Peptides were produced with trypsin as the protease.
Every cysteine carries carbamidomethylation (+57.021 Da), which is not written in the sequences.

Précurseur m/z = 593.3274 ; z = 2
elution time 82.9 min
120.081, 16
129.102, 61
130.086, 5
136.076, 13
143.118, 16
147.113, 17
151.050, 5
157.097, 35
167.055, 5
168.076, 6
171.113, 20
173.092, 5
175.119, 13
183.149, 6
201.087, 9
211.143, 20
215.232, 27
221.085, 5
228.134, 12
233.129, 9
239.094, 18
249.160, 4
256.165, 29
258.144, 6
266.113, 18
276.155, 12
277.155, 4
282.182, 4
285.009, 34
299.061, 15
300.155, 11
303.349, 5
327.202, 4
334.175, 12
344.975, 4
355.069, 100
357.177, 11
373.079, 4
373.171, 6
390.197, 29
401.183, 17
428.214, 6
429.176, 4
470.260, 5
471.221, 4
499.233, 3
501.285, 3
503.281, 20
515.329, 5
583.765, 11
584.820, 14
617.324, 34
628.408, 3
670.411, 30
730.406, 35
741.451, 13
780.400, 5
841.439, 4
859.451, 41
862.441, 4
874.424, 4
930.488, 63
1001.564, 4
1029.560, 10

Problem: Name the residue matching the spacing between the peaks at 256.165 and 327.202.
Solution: The gap amounts to 71.037; the matching residue is alanine (A) at residue mass 71.037.

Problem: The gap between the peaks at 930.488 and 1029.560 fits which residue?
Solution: The peaks are 99.072 apart, matching valine (V) with residue mass 99.068.

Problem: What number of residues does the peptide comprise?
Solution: Number of residues: 11.

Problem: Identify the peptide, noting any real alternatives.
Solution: GVVAEINLNEK
ID confidence: 99%

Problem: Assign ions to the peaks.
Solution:
- y1, 147.113
- y2, 276.155
- y3, 390.197
- y4, 503.281
- y5, 617.324
- y6, 730.406
- y7, 859.451
- y8, 930.488
- y9, 1029.560
- b2, 157.097
- b3, 256.165
- b4, 327.202
- y1-17, 130.086
- y2-18, 258.144
- y3-17, 373.171
- y7-18, 841.439
- a2, 129.102
- internal VA-28, 143.118
- internal VA, 171.113
- internal AE-28, 173.092
- internal AE, 201.087
- internal IN, 228.134
- internal VAE, 300.155
- internal EIN, 357.177
- internal AEIN, 428.214
- internal EINL, 470.260
- internal NLNE, 471.221